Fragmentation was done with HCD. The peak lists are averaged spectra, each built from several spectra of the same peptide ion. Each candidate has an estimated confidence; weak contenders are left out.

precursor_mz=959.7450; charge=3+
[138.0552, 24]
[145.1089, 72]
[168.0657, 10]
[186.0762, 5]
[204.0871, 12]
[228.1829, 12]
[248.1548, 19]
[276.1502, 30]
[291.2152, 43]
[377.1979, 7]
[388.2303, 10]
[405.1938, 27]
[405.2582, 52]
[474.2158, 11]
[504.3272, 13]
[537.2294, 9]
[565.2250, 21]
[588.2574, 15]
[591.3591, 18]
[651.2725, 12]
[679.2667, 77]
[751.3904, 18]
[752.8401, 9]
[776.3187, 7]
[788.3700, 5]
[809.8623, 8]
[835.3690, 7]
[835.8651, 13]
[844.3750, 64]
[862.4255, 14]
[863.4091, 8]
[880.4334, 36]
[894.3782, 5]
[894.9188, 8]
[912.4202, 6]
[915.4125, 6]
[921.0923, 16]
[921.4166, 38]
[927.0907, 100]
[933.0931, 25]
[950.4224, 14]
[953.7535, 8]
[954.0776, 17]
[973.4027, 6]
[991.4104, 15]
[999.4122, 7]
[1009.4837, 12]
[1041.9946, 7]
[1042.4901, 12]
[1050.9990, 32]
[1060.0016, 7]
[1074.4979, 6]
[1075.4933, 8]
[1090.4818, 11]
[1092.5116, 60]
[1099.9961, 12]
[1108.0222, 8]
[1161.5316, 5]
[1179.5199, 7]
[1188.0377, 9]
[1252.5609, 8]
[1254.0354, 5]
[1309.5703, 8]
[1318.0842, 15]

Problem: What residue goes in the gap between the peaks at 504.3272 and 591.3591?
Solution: The residue matching the gap of 87.0319 is serine (S), residue mass 87.0320.

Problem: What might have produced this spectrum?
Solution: [iTRAQ4plex]-MEC[Carbamidomethyl]NPSQVNGSRNS[Phospho]PDEC[Carbamidomethyl]SVNK[iTRAQ4plex] (confidence 98%)

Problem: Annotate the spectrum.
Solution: 927.09 is precursor-98(3+) | 679.27 is b4 | 145.11 is intact tag | 844.38 is b14-98(2+) | 1092.51 is y8 | 405.26 is y2 | 291.22 is y1 | 880.43 is y6 | 1051.00 is y18-98(2+) | 276.15 is b1 | 405.19 is b2 | 565.23 is b3 | 248.15 is a1 | 751.39 is y5 | 591.36 is y4 | 954.08 is precursor-17(3+) | 991.41 is b7 | 950.42 is b16-98(2+) | 862.43 is y6-18 | 504.33 is y3 | 1100.00 is y18(2+) | 651.27 is a4 | 1090.48 is b8 | 388.23 is y2-17 | 537.23 is a3 | 752.84 is b12(2+) | 809.86 is b13(2+) | 1075.49 is y8-17 | 1252.56 is y21-98(2+) | 894.92 is y15-98(2+) | 1108.02 is y19-98(2+) | 863.41 is y6-17 | 377.20 is a2 | 999.41 is b16(2+) | 776.32 is b5 | 1074.50 is y8-18 | 973.40 is b7-18 | 1161.53 is y9-98 | 788.37 is y13-98(2+) | 894.38 is y14(2+)